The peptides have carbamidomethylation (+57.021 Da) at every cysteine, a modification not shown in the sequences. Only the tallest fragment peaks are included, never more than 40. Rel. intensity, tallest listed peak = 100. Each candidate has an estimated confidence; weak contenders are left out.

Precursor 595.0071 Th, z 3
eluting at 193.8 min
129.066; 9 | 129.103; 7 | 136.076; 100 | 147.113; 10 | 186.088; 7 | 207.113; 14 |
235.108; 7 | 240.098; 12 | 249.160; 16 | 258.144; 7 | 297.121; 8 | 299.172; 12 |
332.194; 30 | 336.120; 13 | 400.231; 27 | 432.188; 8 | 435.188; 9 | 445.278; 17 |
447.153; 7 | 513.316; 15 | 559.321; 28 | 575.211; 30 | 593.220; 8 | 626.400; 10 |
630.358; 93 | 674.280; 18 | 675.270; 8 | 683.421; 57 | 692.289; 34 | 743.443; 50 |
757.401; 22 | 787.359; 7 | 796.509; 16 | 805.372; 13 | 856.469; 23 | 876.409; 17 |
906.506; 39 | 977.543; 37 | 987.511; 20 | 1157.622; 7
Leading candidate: ARVGFPEVMLGILPGAR, 0.90
PTMs: none; Molecular formula: C81H135N23O20S; Monoisotopic mass: 1781.9974 Da; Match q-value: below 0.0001; From protein: Peroxisomal bifunctional enzyme (Ehhadh, Q9DBM2); Residues whose order the peaks leave open: A1-E7, P14-R17
Fragment assignments:
129.066; 9 [?] | 129.103; 7 [?] | 136.076; 100 [?] | 147.113; 10 [?] | 186.088; 7 [?] | 207.113; 14 [?] |
235.108; 7 [?] | 240.098; 12 [?] | 249.160; 16 [?] | 258.144; 7 [?] | 297.121; 8 [?] | 299.172; 12 [?] |
332.194; 30 [?] | 336.120; 13 [?] | 400.231; 27 [y4] | 432.188; 8 [?] | 435.188; 9 [?] | 445.278; 17 [?] |
447.153; 7 [?] | 513.316; 15 [y5] | 559.321; 28 [?] | 575.211; 30 [?] | 593.220; 8 [?] | 626.400; 10 [y6] |
630.358; 93 [?] | 674.280; 18 [?] | 675.270; 8 [?] | 683.421; 57 [y7] | 692.289; 34 [?] | 743.443; 50 [?] |
757.401; 22 [b7] | 787.359; 7 [?] | 796.509; 16 [y8] | 805.372; 13 [?] | 856.469; 23 [b8] | 876.409; 17 [?] |
906.506; 39 [?] | 977.543; 37 [?] | 987.511; 20 [b9] | 1157.622; 7 [b11]
Likely co-fragmented peptide: EQGYDVIAYLANIGQK (3+, m/z 594.64): 147.113 (y1); 332.194 (y3); 445.278 (y4); 559.321 (y5); 593.220 (b5); 630.358 (y6); 692.289 (b6); 743.443 (y7); 805.372 (b7); 876.409 (b8); 906.506 (y8); 977.543 (y9)

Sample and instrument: Material from Mus musculus was analysed. Sample details: material: primary hepatocytes; genotype: liver-specific Cluh knockout. Protease for the digest: trypsin. MS instrument: Q Exactive | fragmentation: HCD.